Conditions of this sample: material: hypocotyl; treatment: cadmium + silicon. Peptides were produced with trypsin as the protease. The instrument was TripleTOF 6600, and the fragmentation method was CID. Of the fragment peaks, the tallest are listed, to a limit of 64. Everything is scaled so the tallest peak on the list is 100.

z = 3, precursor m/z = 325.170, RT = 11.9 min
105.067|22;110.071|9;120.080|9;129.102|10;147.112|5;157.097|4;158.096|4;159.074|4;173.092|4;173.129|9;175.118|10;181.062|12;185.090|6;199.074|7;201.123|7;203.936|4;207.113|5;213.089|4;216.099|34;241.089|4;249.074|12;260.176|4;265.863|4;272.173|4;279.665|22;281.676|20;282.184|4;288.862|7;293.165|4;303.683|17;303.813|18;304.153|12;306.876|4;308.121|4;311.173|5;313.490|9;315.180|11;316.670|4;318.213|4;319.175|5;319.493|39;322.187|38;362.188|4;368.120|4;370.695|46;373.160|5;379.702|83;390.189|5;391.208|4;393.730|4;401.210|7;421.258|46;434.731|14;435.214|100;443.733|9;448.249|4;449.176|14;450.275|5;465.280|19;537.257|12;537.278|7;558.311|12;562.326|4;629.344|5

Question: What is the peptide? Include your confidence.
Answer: SQEAHVFR
Confidence: 99%

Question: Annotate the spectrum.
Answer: 435.21 [y7-NH3 2+], 379.70 [y6 2+], 370.70 [y6-H2O 2+], 421.26 [y3], 319.49 [p-NH3 3+], 322.19 [y2], 216.10 [b2], 279.67 [y4 2+], 434.73 [y7-H2O 2+], 558.31 [y4], 315.18 [y5 2+], 175.12 [y1], 110.07 [H immonium], 120.08 [F immonium], 443.73 [y7 2+], 199.07 [b2-NH3], 629.34 [y5]

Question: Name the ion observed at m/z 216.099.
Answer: Identity of m/z 216.099: b2 - the first 2 residues (SQ), charge 1+.